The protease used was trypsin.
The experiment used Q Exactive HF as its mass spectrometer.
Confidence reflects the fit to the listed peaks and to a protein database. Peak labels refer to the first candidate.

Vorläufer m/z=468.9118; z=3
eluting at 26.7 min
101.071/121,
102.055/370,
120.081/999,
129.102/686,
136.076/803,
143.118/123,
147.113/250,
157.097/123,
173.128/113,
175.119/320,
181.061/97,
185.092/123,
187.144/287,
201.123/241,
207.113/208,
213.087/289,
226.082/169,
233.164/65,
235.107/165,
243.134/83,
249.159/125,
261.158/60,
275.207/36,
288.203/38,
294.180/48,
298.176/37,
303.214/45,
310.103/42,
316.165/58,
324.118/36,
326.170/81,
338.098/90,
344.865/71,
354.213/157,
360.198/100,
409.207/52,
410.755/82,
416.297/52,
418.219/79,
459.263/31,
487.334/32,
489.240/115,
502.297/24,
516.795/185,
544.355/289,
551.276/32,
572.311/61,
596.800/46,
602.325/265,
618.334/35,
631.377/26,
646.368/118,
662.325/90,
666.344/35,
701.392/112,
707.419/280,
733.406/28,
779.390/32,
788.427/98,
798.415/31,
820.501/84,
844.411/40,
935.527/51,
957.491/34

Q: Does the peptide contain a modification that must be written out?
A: No, nothing to report.

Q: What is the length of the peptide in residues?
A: Residues: 12.

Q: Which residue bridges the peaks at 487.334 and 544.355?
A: Subtraction gives 57.021, which matches the residue mass of glycine (G) (57.021).

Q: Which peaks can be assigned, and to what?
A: 175.119 (y1 +R) | 303.214 (y2 +K) | 416.297 (y3 +I) | 487.334 (y4 +A) | 544.355 (y5 +G) | 707.419 (y6 +Y) | 354.213 (y6++) | 820.501 (y7 +I) | 410.755 (y7++) | 935.527 (y8 +D) | 516.795 (y9++ +P) | 344.865 (y9+++) | 459.263 (y8-H2O++) | 572.311 (y10-H2O++) | 226.082 (b2-H2O) | 102.055 (a1) | 326.170 (internal-PDI) | 136.076 (Y immonium)

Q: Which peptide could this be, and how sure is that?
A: {"ENEPDIYGAIKR": "fairly confident"}